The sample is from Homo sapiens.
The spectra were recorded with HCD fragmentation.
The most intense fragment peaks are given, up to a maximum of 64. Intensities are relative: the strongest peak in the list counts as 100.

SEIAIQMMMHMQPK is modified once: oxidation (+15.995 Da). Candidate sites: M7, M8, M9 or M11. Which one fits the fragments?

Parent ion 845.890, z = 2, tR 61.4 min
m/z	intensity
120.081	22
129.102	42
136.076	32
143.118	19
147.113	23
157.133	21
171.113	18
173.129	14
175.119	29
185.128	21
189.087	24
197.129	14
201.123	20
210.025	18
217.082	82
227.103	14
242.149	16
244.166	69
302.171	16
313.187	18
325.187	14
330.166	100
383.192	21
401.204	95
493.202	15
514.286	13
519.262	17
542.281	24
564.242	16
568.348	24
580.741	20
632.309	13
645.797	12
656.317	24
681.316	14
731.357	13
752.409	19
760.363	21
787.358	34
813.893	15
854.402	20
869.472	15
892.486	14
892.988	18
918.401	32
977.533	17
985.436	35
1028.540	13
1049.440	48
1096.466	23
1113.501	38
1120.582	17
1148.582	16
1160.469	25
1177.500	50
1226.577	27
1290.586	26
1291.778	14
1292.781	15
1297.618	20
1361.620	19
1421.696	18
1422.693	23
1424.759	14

The modified site is M11, giving SEIAIQMMMHM(ox)QPK. y4 at 519.262 and y5 at 656.317 can be explained by M11 but not by M9. The ions y4 at 519.262, y5 at 656.317 and y6 at 787.358 fit M11 and not M8. Checked against y5 at 656.317, y6 at 787.358 and y7 at 918.401: M11 fits, no fit for M7.

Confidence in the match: firm
Fragment assignments: 129.102 -> y1-18, 147.113 -> y1, 157.133 -> IA-28 internal, 185.128 -> IA internal, 189.087 -> a2, 217.082 -> b2, 242.149 -> IQ internal, 244.166 -> y2, 302.171 -> a3, 313.187 -> AIQ internal, 330.166 -> b3, 383.192 -> b4-18, 401.204 -> b4, 514.286 -> b5, 519.262 -> y4, 580.741 -> y9-17^2, 645.797 -> y10^2, 656.317 -> y5, 681.316 -> y11^2, 787.358 -> y6, 813.893 -> precursor-64^2, 854.402 -> y7-64, 918.401 -> y7, 985.436 -> y8-64, 1049.440 -> y8, 1113.501 -> y9-64, 1160.469 -> y9-17, 1177.500 -> y9, 1226.577 -> y10-64, 1290.586 -> y10, 1297.618 -> y11-64, 1361.620 -> y11